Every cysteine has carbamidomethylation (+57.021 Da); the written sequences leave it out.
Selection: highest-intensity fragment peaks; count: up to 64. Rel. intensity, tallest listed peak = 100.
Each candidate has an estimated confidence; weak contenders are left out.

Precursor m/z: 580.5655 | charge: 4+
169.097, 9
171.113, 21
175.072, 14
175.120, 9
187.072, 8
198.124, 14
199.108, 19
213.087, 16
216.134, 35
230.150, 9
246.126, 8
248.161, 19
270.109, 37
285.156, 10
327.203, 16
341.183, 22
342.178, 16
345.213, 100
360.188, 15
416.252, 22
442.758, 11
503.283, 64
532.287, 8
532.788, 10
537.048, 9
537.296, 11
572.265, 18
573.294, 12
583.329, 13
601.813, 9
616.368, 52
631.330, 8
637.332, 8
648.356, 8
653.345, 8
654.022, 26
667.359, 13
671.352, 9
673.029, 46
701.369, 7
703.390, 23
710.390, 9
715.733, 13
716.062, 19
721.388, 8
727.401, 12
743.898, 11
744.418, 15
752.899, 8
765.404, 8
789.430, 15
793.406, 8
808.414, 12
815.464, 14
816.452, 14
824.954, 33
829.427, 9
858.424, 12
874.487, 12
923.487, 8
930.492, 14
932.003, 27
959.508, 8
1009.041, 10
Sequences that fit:
1. SSKGPDVAYRVTKDAQLSAPTK	99%
Formula: C100H167N29O34 | Precursor error: +4.3 ppm | Bond coverage: 15 of 21 | Protein: Collagen alpha-1(V) chain (COL5A1, P20908) | Species: Homo sapiens | Observed mass: 2318.233 Da | Order taken from the database: Y9-T12, A15-Q16, T21-K22
Annotated peaks:
169.097, 9 "int AP"
171.113, 21 "int VA"
175.072, 14 "b2"
175.120, 9 "n/a"
187.072, 8 "int DA"
198.124, 14 "int SK-18"
199.108, 19 "int PT"
213.087, 16 "int PD"
216.134, 35 "int SK"
230.150, 9 "y2-18"
246.126, 8 "n/a"
248.161, 19 "y2"
270.109, 37 "int GPD"
285.156, 10 "b3-18"
327.203, 16 "y3-18"
341.183, 22 "n/a"
342.178, 16 "b4-18"
345.213, 100 "y3"
360.188, 15 "b4"
416.252, 22 "y4"
442.758, 11 "n/a"
503.283, 64 "y5"
532.287, 8 "n/a"
532.788, 10 "n/a"
537.048, 9 "y20^4"
537.296, 11 "y20^4 isotope"
572.265, 18 "b6"
573.294, 12 "n/a"
583.329, 13 "y16^3"
601.813, 9 "n/a"
616.368, 52 "y6"
631.330, 8 "b12^2"
637.332, 8 "n/a"
648.356, 8 "n/a"
653.345, 8 "n/a"
654.022, 26 "y18^3"
667.359, 13 "n/a"
671.352, 9 "n/a"
673.029, 46 "y19^3"
701.369, 7 "n/a"
703.390, 23 "n/a"
710.390, 9 "n/a"
715.733, 13 "y20^3"
716.062, 19 "y20^3 isotope"
721.388, 8 "n/a"
727.401, 12 "y7-17"
743.898, 11 "n/a"
744.418, 15 "n/a"
752.899, 8 "n/a"
765.404, 8 "n/a"
789.430, 15 "y14^2"
793.406, 8 "n/a"
808.414, 12 "n/a"
815.464, 14 "y8"
816.452, 14 "n/a"
824.954, 33 "y15^2"
829.427, 9 "n/a"
858.424, 12 "n/a"
874.487, 12 "y16^2"
923.487, 8 "y17-17^2"
930.492, 14 "y9"
932.003, 27 "y17^2"
959.508, 8 "n/a"
1009.041, 10 "y19^2"

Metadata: The sample originates from Homo sapiens. Digested with trypsin. Fragmented by HCD.